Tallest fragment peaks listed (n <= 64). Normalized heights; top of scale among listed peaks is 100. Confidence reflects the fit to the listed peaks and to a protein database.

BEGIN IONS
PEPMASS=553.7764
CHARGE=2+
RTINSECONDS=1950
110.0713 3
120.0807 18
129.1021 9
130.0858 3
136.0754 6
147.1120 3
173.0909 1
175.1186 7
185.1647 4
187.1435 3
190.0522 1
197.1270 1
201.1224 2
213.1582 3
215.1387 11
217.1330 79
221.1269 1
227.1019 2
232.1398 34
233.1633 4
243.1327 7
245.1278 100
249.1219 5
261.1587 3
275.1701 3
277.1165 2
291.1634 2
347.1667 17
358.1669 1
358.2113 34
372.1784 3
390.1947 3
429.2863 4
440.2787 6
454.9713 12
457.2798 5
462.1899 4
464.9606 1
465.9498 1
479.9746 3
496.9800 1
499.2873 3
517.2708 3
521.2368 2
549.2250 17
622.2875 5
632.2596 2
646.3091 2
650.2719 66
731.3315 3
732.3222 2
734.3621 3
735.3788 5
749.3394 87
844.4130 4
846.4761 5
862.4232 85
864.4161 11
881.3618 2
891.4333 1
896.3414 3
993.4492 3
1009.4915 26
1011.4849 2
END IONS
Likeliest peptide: PFIVTSDDGR 99%
Modified residues: none
Calculated mass: 1105.5404 Da
Error: -1.9 ppm
Matched intensity: 80%
From protein: 5'-nucleotidase (NT5E, P21589)
Precursor neutral mass: 1105.538 Da
Residues the ladder does not order: none
Fragment assignments: 120.0807 is imm(F), 175.1186 is y1, 185.1647 is internal IV-CO, 201.1224 is internal VT, 213.1582 is internal IV, 217.1330 is a2, 232.1398 is y2, 233.1633 is internal FI-CO, 245.1278 is b2, 261.1587 is internal FI, 347.1667 is y3, 358.2113 is b3, 429.2863 is a4, 457.2798 is b4, 462.1899 is y4, 549.2250 is y5, 632.2596 is y6-H2O, 650.2719 is y6, 731.3315 is y7-H2O, 749.3394 is y7, 844.4130 is y8-H2O, 862.4232 is y8, 1009.4915 is y9

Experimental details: Source species: Homo sapiens. Precursors were fragmented using HCD.